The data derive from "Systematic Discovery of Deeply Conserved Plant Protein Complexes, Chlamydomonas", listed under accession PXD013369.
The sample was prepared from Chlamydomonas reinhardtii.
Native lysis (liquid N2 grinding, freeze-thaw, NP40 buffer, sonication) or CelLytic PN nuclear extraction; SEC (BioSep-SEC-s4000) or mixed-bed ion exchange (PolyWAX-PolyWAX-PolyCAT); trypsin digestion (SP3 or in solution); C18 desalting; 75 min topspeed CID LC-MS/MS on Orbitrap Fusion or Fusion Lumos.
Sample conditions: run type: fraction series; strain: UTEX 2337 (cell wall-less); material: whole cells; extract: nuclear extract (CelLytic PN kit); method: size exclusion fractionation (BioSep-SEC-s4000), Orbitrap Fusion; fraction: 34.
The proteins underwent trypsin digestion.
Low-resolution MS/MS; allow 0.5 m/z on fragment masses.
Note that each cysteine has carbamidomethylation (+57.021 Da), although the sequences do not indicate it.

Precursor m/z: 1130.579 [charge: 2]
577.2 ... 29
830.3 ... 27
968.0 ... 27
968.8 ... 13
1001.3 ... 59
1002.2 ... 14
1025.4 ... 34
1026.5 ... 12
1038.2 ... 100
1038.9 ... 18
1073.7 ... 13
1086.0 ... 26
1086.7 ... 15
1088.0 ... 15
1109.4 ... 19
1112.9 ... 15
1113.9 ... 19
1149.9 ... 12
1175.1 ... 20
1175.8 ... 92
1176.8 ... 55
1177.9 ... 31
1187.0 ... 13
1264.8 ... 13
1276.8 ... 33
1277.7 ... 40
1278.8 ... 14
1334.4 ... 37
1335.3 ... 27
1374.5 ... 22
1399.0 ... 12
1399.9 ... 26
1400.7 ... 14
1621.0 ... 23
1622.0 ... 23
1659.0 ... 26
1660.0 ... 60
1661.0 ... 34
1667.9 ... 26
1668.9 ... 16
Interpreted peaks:
830.3: y15++
1175.8: y10
1176.8: y10 13C
1276.8: y11
1659.0: y15
Candidate: LSGWSAPATLTPEKVTSDMLR 90%
Calculated mass: 2259.1569 Da; Explained intensity: 21%; Cleavages seen: 3 of 20; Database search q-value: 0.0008; Observed mass: 2259.143 Da; Residues whose order the peaks leave open: L1-A6, P7-L10, P12-R21